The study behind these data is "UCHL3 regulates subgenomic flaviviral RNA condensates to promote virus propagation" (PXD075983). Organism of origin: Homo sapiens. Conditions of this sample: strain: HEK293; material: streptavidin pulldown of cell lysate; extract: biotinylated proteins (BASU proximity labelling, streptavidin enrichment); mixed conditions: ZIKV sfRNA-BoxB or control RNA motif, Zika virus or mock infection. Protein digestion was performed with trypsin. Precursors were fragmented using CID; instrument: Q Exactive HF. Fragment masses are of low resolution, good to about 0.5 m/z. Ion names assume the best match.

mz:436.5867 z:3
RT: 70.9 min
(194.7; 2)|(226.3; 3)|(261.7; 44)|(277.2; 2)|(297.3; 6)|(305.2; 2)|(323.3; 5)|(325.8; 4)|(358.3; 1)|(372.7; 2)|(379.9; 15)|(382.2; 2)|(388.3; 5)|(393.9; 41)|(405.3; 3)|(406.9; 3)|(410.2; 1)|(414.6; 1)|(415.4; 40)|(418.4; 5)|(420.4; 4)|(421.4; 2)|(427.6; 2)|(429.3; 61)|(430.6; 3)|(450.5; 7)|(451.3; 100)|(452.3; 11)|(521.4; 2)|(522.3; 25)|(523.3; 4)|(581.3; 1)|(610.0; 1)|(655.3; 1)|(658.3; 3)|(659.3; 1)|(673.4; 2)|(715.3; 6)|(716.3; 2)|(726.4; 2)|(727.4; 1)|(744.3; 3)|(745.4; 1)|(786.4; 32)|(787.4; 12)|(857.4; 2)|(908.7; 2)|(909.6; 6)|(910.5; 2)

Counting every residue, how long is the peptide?
Number of residues: 9.

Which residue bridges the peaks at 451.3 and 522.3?
The peaks are 71.0 apart, matching alanine (A) with residue mass 71.0.

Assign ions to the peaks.
y1²⁺ = 226.3, y2²⁺ = 261.7, y3²⁺ = 297.3, y4²⁺ = 325.8, b7²⁺ = 393.9, b8²⁺ = 429.3, prec-H2O³⁺ = 430.6, y1 = 451.3, y1 M+1 = 452.3, y2 = 522.3, y2 M+1 = 523.3, b5 = 658.3, b5 M+1 = 659.3, b6 = 715.3, b6 M+1 = 716.3, b7 = 786.4, b7 M+1 = 787.4, b8 = 857.4, y6-NH3 = 909.6, y6-NH3 M+1 = 910.5

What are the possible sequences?
MHLYLGAAK[+304.2071]
P(correct): 95%

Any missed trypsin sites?
No site was missed.

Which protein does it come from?
Acetyl-CoA carboxylase 1 (ACACA, Q13085), residues 1401 to 1409; it is shared, with other genes numbering 1.

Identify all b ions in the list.
b5, b6, b7 and b8.